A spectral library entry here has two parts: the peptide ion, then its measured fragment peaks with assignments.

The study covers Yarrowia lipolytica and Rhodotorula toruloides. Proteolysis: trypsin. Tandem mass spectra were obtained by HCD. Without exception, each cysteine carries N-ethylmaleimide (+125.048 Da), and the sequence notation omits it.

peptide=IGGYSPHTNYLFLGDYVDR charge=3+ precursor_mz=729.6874
120.080 [24] = F immonium
136.075 [17] = Y immonium
143.117 [4] = a_2
171.112 [9] = b_2
173.128 [7]
175.118 [13] = y_1
178.311 [6]
178.329 [5]
219.149 [5]
233.164 [9]
280.164 [4]
419.207 [7] = y_7²⁺
470.260 [4]
531.755 [18]
545.749 [15] = b_10²⁺
552.278 [22] = y_4
555.356 [4]
588.295 [20]
597.335 [7]
602.295 [5] = b_11²⁺
605.843 [7]
606.344 [30]
619.289 [4]
661.832 [6]
667.306 [13] = y_5
675.824 [9] = b_12²⁺
679.875 [5]
700.306 [4]
724.325 [100] = y_6
806.884 [7] = y_13²⁺
837.408 [49] = y_7
843.475 [6]
855.414 [21] = y_14²⁺
898.925 [5] = y_15²⁺
913.508 [5]
914.504 [8]
920.386 [4]
927.433 [9] = b_9
929.536 [15]
962.481 [4]
962.980 [11]
977.409 [11]
984.473 [65] = y_8
1008.974 [33] = y_17²⁺
1028.481 [10] = y_18-H2O²⁺
1028.968 [6] = y_18-NH3²⁺
1037.483 [83] = y_18²⁺
1040.509 [4]
1044.500 [4]
1062.501 [5] = a_10
1073.524 [5]
1090.493 [39] = b_10
1091.509 [5]
1097.561 [12] = y_9
1099.644 [4]
1114.628 [5]
1175.586 [4] = a_11
1203.574 [34] = b_11
1211.662 [7]
1237.558 [9]
1260.629 [4] = y_10
1350.640 [22] = b_12
1374.675 [6] = y_11
1475.704 [7] = y_12
Estimated confidence: 0.99

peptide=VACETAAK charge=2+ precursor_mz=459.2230
129.102 [3] = y_1-H2O
130.086 [2] = y_1-NH3
143.118 [42] = a_2
147.112 [4] = y_1
171.113 [25] = b_2
200.139 [1] = y_2-H2O
201.069 [9]
218.150 [6] = y_2
272.106 [2] = int(AC-CO)
289.187 [7] = y_3
300.102 [3] = int(AC)
330.112 [2] = int(CE-CO)
358.107 [5] = int(CE)
365.166 [1] = y_6-H2O²⁺
365.657 [2] = y_6-NH3²⁺
374.171 [11] = y_6²⁺
390.235 [13] = y_4
399.169 [1] = b_3
409.689 [3] = y_7²⁺
429.144 [2] = int(ACE)
441.144 [4]
501.267 [3] = y_5-H2O
512.181 [5]
519.277 [13] = y_5
530.192 [4] = int(ACET)
556.207 [1]
573.234 [2]
583.218 [3]
601.229 [5]
654.255 [2]
672.266 [2]
729.323 [2] = y_6-H2O
747.333 [100] = y_6
800.360 [3] = y_7-H2O
818.370 [99] = y_7
Estimated confidence: 0.99